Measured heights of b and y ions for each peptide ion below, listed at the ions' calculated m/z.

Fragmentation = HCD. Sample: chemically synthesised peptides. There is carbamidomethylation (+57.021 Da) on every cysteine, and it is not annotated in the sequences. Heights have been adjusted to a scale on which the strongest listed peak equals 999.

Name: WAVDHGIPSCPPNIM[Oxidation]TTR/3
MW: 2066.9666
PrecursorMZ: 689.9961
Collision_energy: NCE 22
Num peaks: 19
258.124 20 b2
424.718 10 y7(2+)
438.722 20 b8(2+)
473.245 999 y8(2+)
482.238 10 b9(2+)
524.250 20 y4
553.260 140 y9(2+)
562.253 120 b10(2+)
610.779 30 b11(2+)
637.334 20 y5
645.302 270 y11(2+)
751.377 20 y6
779.383 210 b7
848.429 100 y7
905.932 10 y16(2+)
945.482 230 y8
963.468 20 b9
1105.513 30 y9
1123.499 160 b10

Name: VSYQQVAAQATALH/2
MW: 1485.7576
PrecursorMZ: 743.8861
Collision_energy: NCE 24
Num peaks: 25
156.077 160 y1
187.108 30 b2
269.161 60 y2
340.198 170 y3
350.171 40 b3
441.246 150 y4
478.230 220 b4
505.275 30 y10(2+)
512.283 230 y5
569.304 140 y11(2+)
606.288 300 b5
640.341 220 y6
650.836 340 y12(2+)
694.352 70 y13(2+)
705.357 320 b6
711.378 470 y7
776.394 120 b7
782.416 999 y8
847.431 60 b8
881.484 609 y9
975.489 60 b9
1009.543 450 y10
1046.526 70 b10
1137.601 100 y11
1147.574 50 b11

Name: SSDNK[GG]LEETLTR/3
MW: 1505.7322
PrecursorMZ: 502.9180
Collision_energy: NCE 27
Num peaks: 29
175.071 200 b2
175.119 110 y1
195.129 20 y3(2+)
245.653 60 y4(2+)
276.167 340 y2
290.098 40 b3
323.643 50 b5(2+)
374.695 20 y6(2+)
380.185 50 b6(2+)
389.251 380 y3
404.141 80 b4
431.237 20 y7(2+)
444.707 60 b7(2+)
490.298 719 y4
509.228 30 b8(2+)
552.306 90 y8(2+)
559.752 10 b9(2+)
609.328 70 y9(2+)
619.341 999 y5
646.279 270 b5
666.841 150 y10(2+)
710.357 80 y11(2+)
748.384 739 y6
759.363 220 b6
861.468 160 y7
888.406 90 b7
1017.448 30 b8
1103.605 10 y8
1118.496 10 b9

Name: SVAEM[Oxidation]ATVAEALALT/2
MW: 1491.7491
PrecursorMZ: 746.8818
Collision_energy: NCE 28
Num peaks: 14
120.066 196 y1
187.108 348 b2
233.150 739 y2
258.145 174 b3
304.187 87 y3
387.187 152 b4
534.223 87 b5
605.260 130 b6
706.308 87 b7
805.376 196 b8
876.413 174 b9
1005.456 304 b10
1076.493 999 b11
1260.614 196 b13

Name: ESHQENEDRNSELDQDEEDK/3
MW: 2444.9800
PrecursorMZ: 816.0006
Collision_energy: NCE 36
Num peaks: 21
147.113 759 y1
217.082 180 b2
262.140 999 y2
306.125 180 b5(2+)
354.141 390 b3
391.182 290 y3
482.199 210 b4
520.225 460 y4
611.242 170 b5
620.253 160 b10(2+)
635.252 280 y5
728.290 250 b12(2+)
739.324 180 y12(2+)
763.310 200 y6
796.837 130 y13(2+)
878.337 310 y7
918.380 180 y15(2+)
963.888 110 b16(2+)
982.901 450 y16(2+)
991.421 150 y8
1046.931 190 y17(2+)

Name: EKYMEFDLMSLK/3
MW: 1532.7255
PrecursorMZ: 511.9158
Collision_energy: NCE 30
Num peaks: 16
147.113 320 y1
239.638 10 y4(2+)
258.145 60 b2
260.197 210 y2
296.180 50 y5(2+)
347.229 589 y3
421.208 100 b3
427.228 120 y7(2+)
478.269 879 y4
552.249 100 b4
591.353 709 y5
681.291 80 b5
706.380 999 y6
853.449 460 y7
943.387 140 b7
982.491 60 y8

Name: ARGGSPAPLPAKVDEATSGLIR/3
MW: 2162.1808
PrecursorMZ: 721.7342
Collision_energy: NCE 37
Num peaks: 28
175.119 180 y1
263.640 110 b6(2+)
288.203 30 y2
299.159 60 b7(2+)
347.685 190 b8(2+)
404.227 40 b9(2+)
429.220 70 b5
452.754 30 b10(2+)
458.309 40 y4
526.273 30 b6
545.341 50 y5
594.833 60 y11(2+)
597.310 999 b7
601.854 60 b13(2+)
630.351 60 y12(2+)
646.388 100 y6
678.878 90 y13(2+)
694.363 70 b8
717.425 200 y7
807.447 589 b9
846.468 320 y8
961.495 509 y9
975.537 120 b11
1060.563 420 y10
1103.632 30 b12
1188.658 110 y11
1259.695 110 y12
1356.748 250 y13

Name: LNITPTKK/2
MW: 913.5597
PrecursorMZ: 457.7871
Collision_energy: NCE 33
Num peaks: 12
147.113 148 y1
228.134 888 b2
275.208 210 y2
341.218 62 b3
344.224 25 y6(2+)
376.255 99 y3
401.245 62 y7(2+)
442.266 62 b4
473.308 999 y4
574.356 679 y5
687.440 456 y6
801.483 456 y7

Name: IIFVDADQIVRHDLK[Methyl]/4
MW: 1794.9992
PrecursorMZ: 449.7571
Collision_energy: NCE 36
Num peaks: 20
161.128 280 y1
227.175 150 b2
261.161 50 y6(3+)
274.213 999 y2
374.244 40 b3
389.239 30 y3
391.238 20 y6(2+)
447.780 30 y7(2+)
508.272 70 b13(3+)
511.809 110 y8(2+)
526.298 40 y4
569.322 40 y9(2+)
604.841 100 y10(2+)
662.354 230 y11(2+)
682.399 30 y5
711.889 80 y12(2+)
781.468 50 y6
785.423 20 y13(2+)
894.552 40 y7
1022.611 10 y8